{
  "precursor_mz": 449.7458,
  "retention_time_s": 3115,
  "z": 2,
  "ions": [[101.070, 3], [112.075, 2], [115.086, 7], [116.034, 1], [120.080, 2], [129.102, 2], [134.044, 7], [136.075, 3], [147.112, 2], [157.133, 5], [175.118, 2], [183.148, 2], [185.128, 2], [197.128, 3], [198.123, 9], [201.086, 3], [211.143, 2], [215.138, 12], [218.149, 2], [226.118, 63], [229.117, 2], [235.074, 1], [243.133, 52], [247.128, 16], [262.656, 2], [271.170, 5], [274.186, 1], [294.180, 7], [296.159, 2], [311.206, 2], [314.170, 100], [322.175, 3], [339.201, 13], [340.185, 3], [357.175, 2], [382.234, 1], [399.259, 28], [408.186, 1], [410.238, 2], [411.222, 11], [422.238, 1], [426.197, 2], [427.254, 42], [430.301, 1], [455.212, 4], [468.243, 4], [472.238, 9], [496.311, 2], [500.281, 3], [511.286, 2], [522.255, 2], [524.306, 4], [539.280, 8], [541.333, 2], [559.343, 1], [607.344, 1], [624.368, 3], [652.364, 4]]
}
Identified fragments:
m/z 134.04: y1+ +D
m/z 247.13: y2+ +I
m/z 472.24: y4+ +PQ
m/z 243.13: b2+ +IE
m/z 314.17: b3+ +A
m/z 427.25: b4+ +I
m/z 524.31: b5+ +P
m/z 652.36: b6+ +Q
m/z 116.03: y1-H2O+
m/z 229.12: y2-H2O+
m/z 357.18: y3-H2O+
m/z 455.21: y4-NH3+
m/z 296.16: b3-H2O+
m/z 215.14: a2+
m/z 399.26: a4+
m/z 496.31: a5+
m/z 624.37: a6+
m/z 157.13: AI-CO internal
m/z 183.15: IP-CO internal
m/z 185.13: AI internal
m/z 198.12: PQ-CO internal
m/z 201.09: EA internal
m/z 211.14: IP internal
m/z 226.12: PQ internal
m/z 339.20: IPQ internal
m/z 410.24: AIPQ internal
m/z 411.22: EAIP internal
m/z 101.07: immonium Q
Putative peptide: IEAIPQID
Certainty: confident, 99%
Modified residues: none
Precursor mass error: -4.1 ppm
Bond coverage: 6 of 7
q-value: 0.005
Protein's organism: Schistosoma japonicum
Precursor neutral mass: 897.477 Da

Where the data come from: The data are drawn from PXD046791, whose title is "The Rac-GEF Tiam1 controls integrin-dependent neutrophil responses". Sample: Mus musculus. Sample details: material: neutrophils; treatment: fMLP; bait GST-Rac1-G15A; extract: GST-Rac1-G15A pull-down, high-pH reversed-phase fractions. Cleavage enzyme: trypsin. Mass spectrometer: Orbitrap Fusion Lumos. Fragmentation method: HCD.